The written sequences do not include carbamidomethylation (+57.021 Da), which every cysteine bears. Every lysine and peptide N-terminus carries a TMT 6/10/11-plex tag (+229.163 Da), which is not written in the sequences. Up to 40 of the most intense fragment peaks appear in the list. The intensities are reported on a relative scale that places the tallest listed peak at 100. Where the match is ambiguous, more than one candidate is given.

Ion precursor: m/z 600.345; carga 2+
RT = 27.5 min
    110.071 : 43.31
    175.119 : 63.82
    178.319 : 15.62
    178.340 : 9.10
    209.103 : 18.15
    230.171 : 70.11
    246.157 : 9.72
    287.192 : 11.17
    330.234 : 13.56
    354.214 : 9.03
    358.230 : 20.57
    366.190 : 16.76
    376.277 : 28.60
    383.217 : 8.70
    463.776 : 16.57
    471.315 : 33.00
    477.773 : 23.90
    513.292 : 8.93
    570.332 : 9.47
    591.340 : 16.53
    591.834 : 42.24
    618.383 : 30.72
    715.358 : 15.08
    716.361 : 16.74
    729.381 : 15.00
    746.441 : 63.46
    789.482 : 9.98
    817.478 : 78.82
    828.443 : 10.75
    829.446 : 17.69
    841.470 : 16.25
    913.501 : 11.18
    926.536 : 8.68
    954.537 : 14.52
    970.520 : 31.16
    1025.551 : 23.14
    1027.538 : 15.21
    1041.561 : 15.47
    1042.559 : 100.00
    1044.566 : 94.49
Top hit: GALFQAHAR
Confidence: 0.99
Molecular formula: C51[13C]4H87N16[15N]O13
Monoisotopic mass: 1198.6774 Da
Explained intensity: 58%
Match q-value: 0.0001
Peak assignments: 175.119 -> y1 | 246.157 -> y2 | 383.217 -> y3 | 729.381 -> y6 | 913.501 -> y8 | 287.192 -> b1 | 358.230 -> b2 | 471.315 -> b3 | 618.383 -> b4 | 746.441 -> b5 | 817.478 -> b6 | 954.537 -> b7 | 477.773 -> b7^2 | 513.292 -> b8^2 | 366.190 -> y3-NH3 | 330.234 -> a2 | 789.482 -> a6 | 591.340 -> prec-H2O^2 | 591.834 -> prec-NH3^2 | 209.103 -> internal AH | 110.071 -> H immonium | 230.171 -> tag ion

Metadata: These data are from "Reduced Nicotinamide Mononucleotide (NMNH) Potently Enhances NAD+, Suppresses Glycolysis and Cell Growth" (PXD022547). The analysed material came from Homo sapiens. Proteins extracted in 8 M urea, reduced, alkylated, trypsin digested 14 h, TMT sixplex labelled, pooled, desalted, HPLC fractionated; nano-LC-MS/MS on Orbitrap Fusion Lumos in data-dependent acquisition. Sample details: material: cultured cells. Proteins were cut into peptides with trypsin. Fragmentation by HCD; spectra measured on Orbitrap Fusion Lumos.